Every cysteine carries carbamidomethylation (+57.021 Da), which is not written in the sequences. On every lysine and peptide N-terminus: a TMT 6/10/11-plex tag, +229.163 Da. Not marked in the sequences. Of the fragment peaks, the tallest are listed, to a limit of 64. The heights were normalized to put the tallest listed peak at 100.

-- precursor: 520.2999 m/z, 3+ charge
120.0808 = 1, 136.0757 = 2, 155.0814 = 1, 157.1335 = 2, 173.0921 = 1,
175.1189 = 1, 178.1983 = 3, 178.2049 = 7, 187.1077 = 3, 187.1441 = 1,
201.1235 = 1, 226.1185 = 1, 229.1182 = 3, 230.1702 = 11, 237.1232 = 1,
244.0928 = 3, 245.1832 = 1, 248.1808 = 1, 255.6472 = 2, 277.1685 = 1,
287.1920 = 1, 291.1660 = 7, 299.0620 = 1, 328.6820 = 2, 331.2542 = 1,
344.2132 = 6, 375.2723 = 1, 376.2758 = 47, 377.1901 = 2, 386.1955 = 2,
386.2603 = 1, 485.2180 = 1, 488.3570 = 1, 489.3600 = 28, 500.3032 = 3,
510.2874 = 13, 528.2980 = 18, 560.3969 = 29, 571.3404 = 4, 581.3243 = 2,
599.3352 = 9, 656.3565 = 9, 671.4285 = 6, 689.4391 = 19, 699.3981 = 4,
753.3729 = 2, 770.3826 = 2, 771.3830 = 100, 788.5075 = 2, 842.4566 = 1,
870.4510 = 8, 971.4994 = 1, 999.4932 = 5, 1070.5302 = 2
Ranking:
1. GGPSAGDVEAIK	99%
Mods: only the fixed ones
Molecular formula: C62[13C]8H117N15[15N]2O22
Theoretical neutral mass: 1557.8768 Da
Precursor error: +0.7 ppm
Explained intensity: 86%
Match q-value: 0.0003
Protein match: U2 small nuclear ribonucleoprotein A' (Snrpa1, P57784)
Location: 194-205
Species: Mus musculus
Order not fixed by the main ion series: P3-S4
Peak assignments:
* 376.2758 = y1
* 489.3600 = y2
* 245.1832 = y2^2+
* 560.3969 = y3
* 689.4391 = y4
* 788.5075 = y5
* 287.1920 = b1
* 344.2132 = b2
* 528.2980 = b4
* 599.3352 = b5
* 656.3565 = b6
* 771.3830 = b7
* 870.4510 = b8
* 999.4932 = b9
* 1070.5302 = b10
* 671.4285 = y4-H2O
* 510.2874 = b4-H2O
* 581.3243 = b5-H2O
* 753.3729 = b7-H2O
* 500.3032 = a4
* 571.3404 = a5
* 842.4566 = a8
* 971.4994 = a9
* 155.0814 = internal GP
* 201.1235 = internal VE-CO
* 229.1182 = internal VE
* 244.0928 = internal AGD
* 230.1702 = tag ion

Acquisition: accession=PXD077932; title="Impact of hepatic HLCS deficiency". Sample from Mus musculus. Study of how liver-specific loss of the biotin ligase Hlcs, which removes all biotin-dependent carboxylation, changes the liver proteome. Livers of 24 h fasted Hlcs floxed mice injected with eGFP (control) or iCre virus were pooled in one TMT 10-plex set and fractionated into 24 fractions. The sample: run type: fraction series; material: liver; genotype: Hlcs floxed; time: 24 h fasted; tmt mix: eGFP-injected control and iCre-injected Hlcs liver knockout; fraction: 16. The enzyme used for digestion was trypsin. Measured on Orbitrap Fusion Lumos (HCD).